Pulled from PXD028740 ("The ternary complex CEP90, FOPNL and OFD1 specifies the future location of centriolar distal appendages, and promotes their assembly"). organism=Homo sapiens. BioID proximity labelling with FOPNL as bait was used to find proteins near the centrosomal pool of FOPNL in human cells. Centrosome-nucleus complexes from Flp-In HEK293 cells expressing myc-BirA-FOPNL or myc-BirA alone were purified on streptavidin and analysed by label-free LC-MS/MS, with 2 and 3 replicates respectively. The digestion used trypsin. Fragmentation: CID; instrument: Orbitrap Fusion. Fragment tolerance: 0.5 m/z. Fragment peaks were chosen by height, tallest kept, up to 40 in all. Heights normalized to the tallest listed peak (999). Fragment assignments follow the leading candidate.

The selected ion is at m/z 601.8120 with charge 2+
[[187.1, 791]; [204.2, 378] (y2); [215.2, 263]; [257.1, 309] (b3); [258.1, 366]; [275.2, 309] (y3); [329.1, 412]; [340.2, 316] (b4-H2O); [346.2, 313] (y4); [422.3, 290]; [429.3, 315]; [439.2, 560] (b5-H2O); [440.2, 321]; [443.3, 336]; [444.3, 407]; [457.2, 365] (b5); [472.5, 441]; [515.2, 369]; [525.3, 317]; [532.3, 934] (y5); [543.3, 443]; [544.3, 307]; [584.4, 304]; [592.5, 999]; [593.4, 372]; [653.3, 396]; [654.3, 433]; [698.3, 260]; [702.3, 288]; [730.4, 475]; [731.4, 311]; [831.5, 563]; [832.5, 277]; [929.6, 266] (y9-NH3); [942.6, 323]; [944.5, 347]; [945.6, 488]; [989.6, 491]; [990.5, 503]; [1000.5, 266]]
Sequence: AGQTVTIWAANA
Confidence: 0.99
Elemental formula: C53H83N15O17 | Calculated monoisotopic mass: 1201.6091 Da | Precursor error: +0.3 ppm | Matched intensity: 23% | Species: Homo sapiens | Cleavage: one end was not made by the enzyme | Residues the ladder does not order: A1-Q3, T4-V5, T6-I7, N11-A12